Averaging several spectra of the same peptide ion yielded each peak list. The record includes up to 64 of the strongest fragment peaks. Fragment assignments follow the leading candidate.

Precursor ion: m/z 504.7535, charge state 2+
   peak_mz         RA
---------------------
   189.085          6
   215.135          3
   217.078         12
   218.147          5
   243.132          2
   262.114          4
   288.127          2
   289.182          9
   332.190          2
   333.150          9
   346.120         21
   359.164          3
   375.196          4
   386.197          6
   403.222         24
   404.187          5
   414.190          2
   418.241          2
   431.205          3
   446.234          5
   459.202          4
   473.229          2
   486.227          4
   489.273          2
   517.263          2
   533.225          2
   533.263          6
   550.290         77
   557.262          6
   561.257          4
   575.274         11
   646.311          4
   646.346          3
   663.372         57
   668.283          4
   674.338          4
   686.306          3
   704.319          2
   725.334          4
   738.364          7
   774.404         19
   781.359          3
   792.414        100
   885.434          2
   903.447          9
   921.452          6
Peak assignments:
189.085 a2
215.135 int. EI-CO
217.078 b2
218.147 y2
243.132 int. EI
262.114 int. FN
289.182 y3
332.190 y6^2+
333.150 int. FNA
346.120 b3
375.196 int. IFN
386.197 y4-NH3
403.222 y4
404.187 int. FNAA
431.205 a4
446.234 int. IFNA
459.202 b4
533.263 y5-NH3
550.290 y5
646.346 y6-NH3
663.372 y6
774.404 y7-H2O
792.414 y7
903.447 y8-H2O
921.452 y8
Peptide call: SEEIFNAAK
Confidence: 99%
Alternative assignments: none close
Modifications: none; Matched intensity: 84%; Bond coverage: 7 of 8

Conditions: The sample was prepared from Zea mays. Fragmentation was done with CID.